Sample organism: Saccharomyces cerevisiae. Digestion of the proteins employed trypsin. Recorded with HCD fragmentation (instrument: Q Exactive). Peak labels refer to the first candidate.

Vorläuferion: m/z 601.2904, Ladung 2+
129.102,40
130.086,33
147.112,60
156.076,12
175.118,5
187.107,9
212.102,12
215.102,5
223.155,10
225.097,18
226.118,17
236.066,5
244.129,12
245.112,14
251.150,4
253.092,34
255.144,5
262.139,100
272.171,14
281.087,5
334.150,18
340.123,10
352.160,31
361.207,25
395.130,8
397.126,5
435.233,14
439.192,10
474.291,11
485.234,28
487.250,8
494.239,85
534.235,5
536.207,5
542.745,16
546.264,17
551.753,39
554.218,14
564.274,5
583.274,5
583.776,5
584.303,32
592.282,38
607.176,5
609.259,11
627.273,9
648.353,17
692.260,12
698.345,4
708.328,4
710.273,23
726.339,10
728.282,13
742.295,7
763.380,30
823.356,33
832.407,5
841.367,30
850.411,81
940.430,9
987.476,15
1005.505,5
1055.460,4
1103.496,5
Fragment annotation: 147.112 (y1) | 262.139 (y2) | 361.207 (y3) | 474.291 (y4) | 648.353 (y6) | 763.380 (y7) | 850.411 (y8) | 987.476 (y9) | 494.239 (y9++) | 551.753 (y10++) | 215.102 (b2) | 352.160 (b3) | 439.192 (b4) | 554.218 (b5) | 728.282 (b7) | 841.367 (b8) | 940.430 (b9) | 1055.460 (b10) | 129.102 (y1-H2O) | 130.086 (y1-NH3) | 244.129 (y2-H2O) | 245.112 (y2-NH3) | 832.407 (y8-H2O) | 485.234 (y9-H2O++) | 542.745 (y10-H2O++) | 334.150 (b3-H2O) | 536.207 (b5-H2O) | 710.273 (b7-H2O) | 823.356 (b8-H2O) | 187.107 (a2) | 592.282 (parent-H2O++) | 225.097 (internal HS) | 253.092 (internal DH) | 340.123 (internal DHS)
Sequence: VDHSDSSLVDK
How sure: firm
Not ruled out: n/a
Mods: none | Elemental formula: C49H80N14O21 | Monoisotopic mass: 1200.5622 Da | Precursor error: +3.3 ppm | Matched intensity: 78% | Bonds covered: 9 of 10 | Source protein: Dolichyl-diphosphooligosaccharide--protein glycosyltransferase subunit SWP1 (SWP1, Q02795) | Location: 163-173 | Precursor neutral mass: 1200.566 Da | Peptide ends: one end was not made by the enzyme | Residues the ladder does not order: none